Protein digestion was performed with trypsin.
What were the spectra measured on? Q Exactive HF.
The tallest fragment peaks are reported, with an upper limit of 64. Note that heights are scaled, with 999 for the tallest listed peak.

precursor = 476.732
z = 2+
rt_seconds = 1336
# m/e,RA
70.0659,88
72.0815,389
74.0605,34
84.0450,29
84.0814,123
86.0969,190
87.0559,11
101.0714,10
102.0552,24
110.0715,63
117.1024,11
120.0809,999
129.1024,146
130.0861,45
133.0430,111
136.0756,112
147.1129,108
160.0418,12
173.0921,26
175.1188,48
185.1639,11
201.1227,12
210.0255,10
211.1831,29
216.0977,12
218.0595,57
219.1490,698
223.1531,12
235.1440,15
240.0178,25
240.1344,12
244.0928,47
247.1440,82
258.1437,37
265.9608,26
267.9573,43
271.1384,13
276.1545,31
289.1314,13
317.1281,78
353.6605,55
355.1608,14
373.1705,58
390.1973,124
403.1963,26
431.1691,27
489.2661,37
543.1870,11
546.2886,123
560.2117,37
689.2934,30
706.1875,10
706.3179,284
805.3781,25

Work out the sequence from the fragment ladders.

The neutral mass is 951.449 Da for the 2+ precursor at m/z 476.732.

y series, reading in from the C-terminus, initial value water plus a proton (19.018):
y1 147.1129: +128.0951 = K
y2 276.1545: +129.0416 = E
y3 390.1973: +114.0428 = N
y4 489.2661: +99.0688 = V
y5 546.2886: +57.0225 = G
y6 706.3179: +160.0293 = C(+57.02)
y7 805.3781: +99.0602 = V
From: last y ion; to: whole peptide (MH+); difference: 147.08 = F

With a calculated mass of 951.448 Da, FVC[Carbamidomethyl]GVNEK is the matched peptide.

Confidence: 0.99
Identified fragments:
imm(F)	120.0809
a2	219.1490
imm(V)	72.0815
y6	706.3179
y1-H2O	129.1024
y3	390.1973
y5	546.2886
imm(K-NH3)	84.0814
imm(C(cam))	133.0430
y1	147.1129
b2	247.1440
int(VC[Carbamidomethyl]G)	317.1281
y3-NH3	373.1705
int(C[Carbamidomethyl]G)	218.0595
y6++	353.6605
int(NE)	244.0928
y1-NH3	130.0861
y2-H2O	258.1437
y4	489.2661
y2	276.1545
y6-NH3	689.2934
imm(E-H2O)	84.0450
int(C[Carbamidomethyl]GVN)	431.1691
y7++	403.1963
y7	805.3781
imm(E)	102.0552
int(GVN)	271.1384
int(NE-CO)	216.0977
imm(N)	87.0559